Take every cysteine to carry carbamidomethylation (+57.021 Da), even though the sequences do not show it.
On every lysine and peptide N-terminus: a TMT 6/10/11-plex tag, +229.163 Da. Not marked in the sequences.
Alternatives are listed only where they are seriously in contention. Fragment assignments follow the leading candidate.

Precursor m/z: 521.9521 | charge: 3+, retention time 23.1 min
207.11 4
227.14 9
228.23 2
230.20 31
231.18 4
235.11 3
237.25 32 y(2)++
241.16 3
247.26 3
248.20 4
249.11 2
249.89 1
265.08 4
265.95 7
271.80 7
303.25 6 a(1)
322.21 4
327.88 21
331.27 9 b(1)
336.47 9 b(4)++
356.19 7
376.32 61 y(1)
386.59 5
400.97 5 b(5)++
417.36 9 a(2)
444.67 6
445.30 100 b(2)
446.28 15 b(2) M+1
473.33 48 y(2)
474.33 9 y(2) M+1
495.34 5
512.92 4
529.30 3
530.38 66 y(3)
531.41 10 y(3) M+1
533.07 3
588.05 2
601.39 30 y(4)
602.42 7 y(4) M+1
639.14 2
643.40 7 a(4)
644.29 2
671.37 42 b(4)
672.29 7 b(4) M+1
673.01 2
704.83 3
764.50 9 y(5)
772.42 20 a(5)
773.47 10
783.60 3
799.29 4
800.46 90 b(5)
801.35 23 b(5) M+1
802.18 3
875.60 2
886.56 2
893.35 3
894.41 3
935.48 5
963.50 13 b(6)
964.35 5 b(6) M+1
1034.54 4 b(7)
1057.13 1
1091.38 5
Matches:
1) TNPEEYAGPK, probability 0.99
Molecular formula: C64[13C]8H112N14[15N]2O22
Precursor error: -0.1 ppm
Bonds covered: 8 of 9
Protein match: Protein disulfide-isomerase A2 (Pdia2, D3Z6P0)
Protein positions: 132-141
Organism: Mus musculus
Observed mass: 1562.834 Da
Stretches of unproven order: P3-E4

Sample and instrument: Sample origin: Mus musculus. enzyme=trypsin. Measurements were performed with Orbitrap Eclipse as the instrument. Fragment masses are of low resolution, good to about 0.5 m/z.